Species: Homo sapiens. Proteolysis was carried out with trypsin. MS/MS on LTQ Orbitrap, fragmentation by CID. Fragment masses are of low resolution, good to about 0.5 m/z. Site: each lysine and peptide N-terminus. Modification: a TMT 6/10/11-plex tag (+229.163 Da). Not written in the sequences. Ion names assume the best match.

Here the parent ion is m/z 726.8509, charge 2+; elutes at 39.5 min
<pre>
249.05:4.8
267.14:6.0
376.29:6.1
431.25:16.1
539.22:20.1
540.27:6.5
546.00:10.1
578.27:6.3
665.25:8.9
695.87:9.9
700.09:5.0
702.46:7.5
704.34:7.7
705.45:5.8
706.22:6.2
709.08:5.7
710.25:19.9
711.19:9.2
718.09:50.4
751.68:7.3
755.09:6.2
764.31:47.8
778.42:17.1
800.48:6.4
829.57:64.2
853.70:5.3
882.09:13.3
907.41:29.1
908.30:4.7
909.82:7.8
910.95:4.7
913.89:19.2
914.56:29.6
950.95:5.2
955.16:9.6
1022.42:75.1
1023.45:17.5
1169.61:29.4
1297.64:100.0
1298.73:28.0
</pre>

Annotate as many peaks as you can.
546.00: y4
1022.42: y8
578.27: b3 +SNF
665.25: b4 +S
778.42: b5 +L
907.41: b6 +E
1169.61: b8 +DF
1297.64: b9 +Q
267.14: y2-NH3
431.25: b2 or y3
718.09: p-H2O^2+
908.30: b6 isotope
1023.45: y8 isotope
1298.73: b9 isotope

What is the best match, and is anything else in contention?
SNFSLEDFQH
Confidence in the match: confident